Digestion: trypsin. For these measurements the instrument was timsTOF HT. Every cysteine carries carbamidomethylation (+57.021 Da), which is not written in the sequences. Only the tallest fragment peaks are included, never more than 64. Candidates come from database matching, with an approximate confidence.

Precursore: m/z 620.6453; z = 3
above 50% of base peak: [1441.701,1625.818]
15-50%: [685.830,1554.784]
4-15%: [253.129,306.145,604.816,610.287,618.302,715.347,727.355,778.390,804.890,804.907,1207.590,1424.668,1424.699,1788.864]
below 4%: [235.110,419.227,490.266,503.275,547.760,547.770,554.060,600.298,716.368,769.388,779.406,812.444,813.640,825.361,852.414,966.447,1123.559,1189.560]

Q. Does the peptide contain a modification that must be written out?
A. The answer is no.

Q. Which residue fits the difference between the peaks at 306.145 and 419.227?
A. gap=113.082; residue=leucine or isoleucine (L/I); residue mass=113.084

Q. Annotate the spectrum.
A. y(2) +PH 253.129; y(4) +IH 503.275; y(5) +D 618.302; y(6) +P 715.347; y(7) +H 852.414; y(8) +N 966.447; y(9)^2 +Q 547.760; y(10) +L 1207.590; y(11)^2 +Y 685.830; y(12) +A 1441.701; y(13) +L 1554.784; y(14) +A 1625.818; y(15) +Y 1788.864; b(2) +AY 235.110; b(3) +A 306.145; b(4) +L 419.227; b(5) +A 490.266; y(5)-H2O 600.298; y(12)-NH3 1424.668; y(13)-NH3^2 769.388; y(14)-NH3^2 804.907; b(13)-NH3^2 727.355

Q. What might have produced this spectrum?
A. AYALAYLQNHPDIHPH 99%

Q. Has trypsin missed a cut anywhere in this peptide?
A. Missed sites: 0.

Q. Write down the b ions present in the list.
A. b2, b3, b4 and b5.

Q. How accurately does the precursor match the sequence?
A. That is an error of +1.4 ppm, since the calculated m/z is 620.6444.

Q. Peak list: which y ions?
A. y2, y4, y5, y6, y7, y8, y9, y10, y11, y12, y13, y14 and y15.